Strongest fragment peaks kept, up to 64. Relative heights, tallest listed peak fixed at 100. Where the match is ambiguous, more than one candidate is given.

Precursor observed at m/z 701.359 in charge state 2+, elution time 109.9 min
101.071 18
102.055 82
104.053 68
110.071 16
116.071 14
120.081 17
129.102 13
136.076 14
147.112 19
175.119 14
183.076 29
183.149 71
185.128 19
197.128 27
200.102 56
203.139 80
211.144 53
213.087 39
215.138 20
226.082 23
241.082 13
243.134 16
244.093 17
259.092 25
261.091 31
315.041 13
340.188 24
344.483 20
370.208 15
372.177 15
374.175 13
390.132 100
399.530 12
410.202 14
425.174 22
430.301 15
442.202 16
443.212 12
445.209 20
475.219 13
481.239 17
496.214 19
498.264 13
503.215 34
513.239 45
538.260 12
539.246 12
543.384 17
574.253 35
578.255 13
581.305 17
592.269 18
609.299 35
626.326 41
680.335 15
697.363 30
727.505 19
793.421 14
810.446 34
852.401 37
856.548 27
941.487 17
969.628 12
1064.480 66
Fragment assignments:
y2	203.14
y5	592.27
b2	200.10
b4	442.20
b5	513.24
b6	626.33
b7	697.36
b8	810.45
b9	941.49
y2-H2O	185.13
y4-H2O	443.21
y5-H2O	574.25
b2-NH3	183.08
b4-NH3	425.17
b5-NH3	496.21
b6-NH3	609.30
b7-NH3	680.34
b8-NH3	793.42
internal NAIA	370.21
internal EEI	372.18
internal LME	374.18
internal MEE	390.13
internal ALME	445.21
internal LMEE	503.22
immonium Q	101.07
immonium E	102.06
immonium M	104.05
Candidate: AQQNAIALMEEIA, probability 0.99
Formula: C59H100N16O21S
Calculated monoisotopic mass: 1400.6970 Da
Backbone bonds with an ion: 8 of 12
From protein: Glycerol-3-phosphate acyltransferase (plsB, P58130)
Residues: 244-256
Measured neutral mass: 1400.703 Da
Peptide ends: one end was not made by the enzyme
Order not shown by the fragments: A1-Q2, Q3-N4, I12-A13

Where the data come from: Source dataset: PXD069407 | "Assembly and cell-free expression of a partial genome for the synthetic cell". Conditions of this sample: material: cell-free expression reaction (PURE system); time: 16 h at 37 °C; extract: tryptic digest. Cleavage enzyme: trypsin. The spectra were recorded on Q Exactive.